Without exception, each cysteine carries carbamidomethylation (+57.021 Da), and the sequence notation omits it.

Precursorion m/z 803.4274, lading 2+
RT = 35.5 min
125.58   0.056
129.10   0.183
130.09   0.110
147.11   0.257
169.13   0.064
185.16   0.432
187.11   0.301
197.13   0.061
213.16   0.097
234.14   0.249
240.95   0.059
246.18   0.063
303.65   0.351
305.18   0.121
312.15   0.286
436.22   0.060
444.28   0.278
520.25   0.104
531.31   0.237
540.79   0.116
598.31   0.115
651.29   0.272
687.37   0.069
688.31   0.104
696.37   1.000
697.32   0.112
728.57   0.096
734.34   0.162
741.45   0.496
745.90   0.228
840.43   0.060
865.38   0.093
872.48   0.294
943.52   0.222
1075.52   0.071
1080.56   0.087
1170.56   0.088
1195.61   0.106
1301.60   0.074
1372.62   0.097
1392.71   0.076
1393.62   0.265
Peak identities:
| m/z | ion |
|---|---|
| 147.11 | y1 +K |
| 246.18 | y2 +V |
| 444.28 | y4 +PT |
| 531.31 | y5 +S |
| 741.45 | y7 +PI |
| 872.48 | y8 +M |
| 943.52 | y9 +A |
| 1080.56 | y10 +H |
| 540.79 | y10(2+) |
| 1195.61 | y11 +D |
| 598.31 | y11(2+) |
| 696.37 | y13(2+) +PV |
| 745.90 | y14(2+) +V |
| 312.15 | b3 +DVP |
| 734.34 | b7 |
| 865.38 | b8 +M |
| 1075.52 | b10 +PI |
| 129.10 | y1-18 |
| 130.09 | y1-17 |
| 687.37 | y13-18(2+) |
| 187.11 | a2 |
| 169.13 | internal VP-28 |
| 197.13 | internal VP |
| 520.25 | internal PVDHA |
| 651.29 | internal PVDHAM |
Candidate: DVPVDHAMPISPTVK
Confidence: 99%
Next best: none close
PTMs: none; Chemical formula: C71H116N18O22S; Precursor error: +10.6 ppm; Measured neutral mass: 1604.840 Da; Order not shown by the fragments: P9-I10, P12-T13

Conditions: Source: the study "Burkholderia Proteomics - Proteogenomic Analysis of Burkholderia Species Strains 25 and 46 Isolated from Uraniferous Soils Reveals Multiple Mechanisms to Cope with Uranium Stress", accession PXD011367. Sample from Burkholderia sp. H5.7(2011). Experimental condition: strain: SRS-46; genome: SAMN08567954; material: cells; treatment: untreated (no uranium); dose: 0 µM uranium; time: 1 day; medium: 4 M medium with 0.04% yeast extract. Protein cleavage by trypsin. Note that the instrument was Q Exactive.